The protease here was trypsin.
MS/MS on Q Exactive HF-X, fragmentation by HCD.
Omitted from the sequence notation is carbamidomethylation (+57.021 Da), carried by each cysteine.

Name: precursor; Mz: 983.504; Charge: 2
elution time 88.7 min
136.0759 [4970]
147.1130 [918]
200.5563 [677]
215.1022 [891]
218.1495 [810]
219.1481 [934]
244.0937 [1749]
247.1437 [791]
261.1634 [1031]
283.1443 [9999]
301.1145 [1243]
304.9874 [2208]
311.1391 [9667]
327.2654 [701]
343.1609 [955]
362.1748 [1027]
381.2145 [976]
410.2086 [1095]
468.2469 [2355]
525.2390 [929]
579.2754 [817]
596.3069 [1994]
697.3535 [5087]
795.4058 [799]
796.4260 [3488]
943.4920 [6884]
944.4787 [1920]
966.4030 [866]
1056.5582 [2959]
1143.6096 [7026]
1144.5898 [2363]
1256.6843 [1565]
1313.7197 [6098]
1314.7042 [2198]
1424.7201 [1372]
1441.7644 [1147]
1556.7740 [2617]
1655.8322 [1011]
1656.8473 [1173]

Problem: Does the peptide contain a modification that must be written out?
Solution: No modifications to list.

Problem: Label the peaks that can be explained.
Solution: y1 +K = 147.1130 | y2 +A = 218.1495 | y3 +Y = 381.2145 | y4 +S = 468.2469 | y5 +Q = 596.3069 | y6 +T = 697.3535 | y7 +V = 796.4260 | y8 +F = 943.4920 | b2 +YF = 311.1391 | y5-NH3 = 579.2754 | a2 = 283.1443 | internal-VF-CO = 219.1481 | internal-DQ = 244.0937 | internal-VF = 247.1437 | internal-DQG = 301.1145 | imm Y = 136.0759

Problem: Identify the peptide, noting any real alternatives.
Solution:
1. YFIDQGLSVFVTQSYAK: 99%

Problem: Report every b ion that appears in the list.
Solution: b2.

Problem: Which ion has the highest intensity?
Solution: m/z 283.1443 is identified as a2, representing the first 2 residues (YF), charge 1+, minus CO.

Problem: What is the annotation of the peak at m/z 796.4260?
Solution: The peak at m/z 796.4260 comes from y7, that is, the last 7 residues (VTQSYAK), charge 1+.

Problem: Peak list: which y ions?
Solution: y1, y2, y3, y4, y5, y6, y7 and y8.